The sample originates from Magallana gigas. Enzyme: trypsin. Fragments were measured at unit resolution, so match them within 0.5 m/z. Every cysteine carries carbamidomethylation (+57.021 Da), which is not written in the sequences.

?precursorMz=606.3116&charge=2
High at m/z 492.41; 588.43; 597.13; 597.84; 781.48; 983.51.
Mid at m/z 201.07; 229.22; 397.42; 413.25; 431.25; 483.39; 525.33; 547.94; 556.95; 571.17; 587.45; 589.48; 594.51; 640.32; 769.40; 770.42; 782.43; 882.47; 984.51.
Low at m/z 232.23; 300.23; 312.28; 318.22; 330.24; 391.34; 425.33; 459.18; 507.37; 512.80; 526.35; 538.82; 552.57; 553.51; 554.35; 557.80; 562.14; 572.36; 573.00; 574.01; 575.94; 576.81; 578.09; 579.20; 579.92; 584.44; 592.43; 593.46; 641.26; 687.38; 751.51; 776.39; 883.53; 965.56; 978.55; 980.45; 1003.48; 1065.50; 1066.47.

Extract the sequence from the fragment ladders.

Precursor at m/z 606.3116 and 2+, hence neutral mass 1210.609 Da.

Start at 19.018 (water plus a proton) and follow the y series from the C-terminus:
y? 397.42: +378.40 = an unresolved gap
y? 525.33: +127.91 = K/Q
y? 640.32: +114.99 = D
y? 769.40: +129.08 = E
y? 882.47: +113.07 = L/I
y? 983.51: +101.04 = T
From: last y ion; to: whole peptide (MH+); difference: 228.11 = tentatively D + L/I, or E + V, or M + P, or N + N, order unknown

For the b series, read from the N-terminus and start from a proton (1.007):
b2 229.22: +228.21 = tentatively D + L/I, or E + V, or M + P, or N + N, order unknown
b3 330.24: +101.02 = T
b5 572.36: +242.12 = tentatively E + L/I, or K/Q + N, order unknown
b6 687.38: +115.02 = D
b8 978.55: +291.17 = tentatively C(+57.02) + M, or K/Q + Y, order unknown
b9 1065.50: +86.95 = S
Going from the last b ion to the whole peptide (MH+ minus water): 128.11 = K/Q

Given the precursor mass, the b ion at 978.55 and the y ion at 397.42 break bonds that are 163.35 apart: Y

The steps fix <gap 228.21>TLED(K/Q)YS(K/Q), where a mass stands for residues that they leave open. Leu and Ile weigh the same, so both are written L.

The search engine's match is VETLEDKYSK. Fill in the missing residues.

228.21 = VE (calculated 228.111)
Calculated mass 1210.608 Da; observed 1210.609 Da.

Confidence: high
Matched peaks: 397.42 = y3, 525.33 = y4, 640.32 = y5, 769.40 = y6, 882.47 = y7, 983.51 = y8, 492.41 = y8^2+, 556.95 = y9^2+, 229.22 = b2, 330.24 = b3, 572.36 = b5, 687.38 = b6, 978.55 = b8, 1065.50 = b9, 507.37 = y4-H2O, 965.56 = y8-H2O, 483.39 = y8-H2O^2+, 547.94 = y9-H2O^2+, 425.33 = b4-H2O, 201.07 = a2, 597.13 = precursor-H2O^2+, 526.35 = y4 iso1, 641.26 = y5 iso1, 770.42 = y6 iso1, 883.53 = y7 iso1, 984.51 = y8 iso1, 1066.47 = b9 iso1